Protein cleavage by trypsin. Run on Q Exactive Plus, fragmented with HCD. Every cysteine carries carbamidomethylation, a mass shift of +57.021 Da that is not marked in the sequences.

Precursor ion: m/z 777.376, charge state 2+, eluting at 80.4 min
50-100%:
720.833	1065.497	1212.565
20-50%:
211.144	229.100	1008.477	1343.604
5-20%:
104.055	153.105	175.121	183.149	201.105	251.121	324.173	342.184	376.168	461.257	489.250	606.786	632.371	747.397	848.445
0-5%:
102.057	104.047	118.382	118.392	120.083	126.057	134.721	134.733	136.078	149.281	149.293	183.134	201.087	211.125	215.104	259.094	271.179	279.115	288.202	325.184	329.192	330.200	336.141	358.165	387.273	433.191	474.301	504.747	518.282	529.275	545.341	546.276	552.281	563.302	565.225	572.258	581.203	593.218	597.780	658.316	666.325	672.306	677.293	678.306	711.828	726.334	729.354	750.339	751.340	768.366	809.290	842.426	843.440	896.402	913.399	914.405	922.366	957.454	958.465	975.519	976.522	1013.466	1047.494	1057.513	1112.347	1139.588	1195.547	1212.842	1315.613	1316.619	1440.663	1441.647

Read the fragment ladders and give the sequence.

A neutral mass of 1552.737 Da follows from the precursor at m/z 777.376 with charge 2+.

With water plus a proton (19.018) as the starting point, the y ladder from the C-terminus reads:
y1 175.121: +156.103 = R
y2 288.202: +113.081 = L/I
y3 387.273: +99.071 = V
y4 474.301: +87.028 = S
y5 545.341: +71.040 = A
y6 632.371: +87.030 = S
y7 747.397: +115.026 = D
y8 848.445: +101.048 = T
y9 1008.477: +160.032 = C(+57.02)
y10 1065.497: +57.020 = G
y11 1212.565: +147.068 = F
y12 1343.604: +131.039 = M
y13 1440.663: +97.059 = P
From: last y ion; to: whole peptide (MH+); difference: 113.08 = L/I

We read the b series from the N-terminus, starting from a proton (1.007):
b2 211.144: +210.137 = perhaps L/I + P (order unknown)
b3 342.184: +131.040 = M
b4 489.250: +147.066 = F
b5 546.276: +57.026 = G

LPMFGCTDSASVLR, calculated mass 1552.738 Da, is the peptide that was matched. The ladders do not distinguish L from I.

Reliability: very strong, 99%
Assignments: 720.83 = y13++ | 1065.50 = y10 | 1212.57 = y11 | 1343.60 = y12 | 211.14 = b2 | 229.10 = int PM | 1008.48 = y9 | 183.15 = a2 | 848.45 = y8 | 201.11 = int PM-CO | 632.37 = y6 | 376.17 = int PMF | 342.18 = b3 | 175.12 = y1 | 747.40 = y7 | 461.26 = a4 | 324.17 = b3-H2O | 489.25 = b4 | 251.12 = int MF-CO | 606.79 = y11++ | 672.31 = y12++ | 1440.66 = y13 | 474.30 = y4 | 768.37 = precursor-H2O++ | 288.20 = y2 | 711.83 = y13-H2O++ | 433.19 = int PMFG | 545.34 = y5 | 279.12 = int MF | 593.22 = int PMFGC | 518.28 = a5 | 504.75 = y9++ | 387.27 = y3 | 546.28 = b5 | 271.18 = y2-NH3 | 597.78 = y11-H2O++ | 1047.49 = y10-H2O | 1195.55 = y11-NH3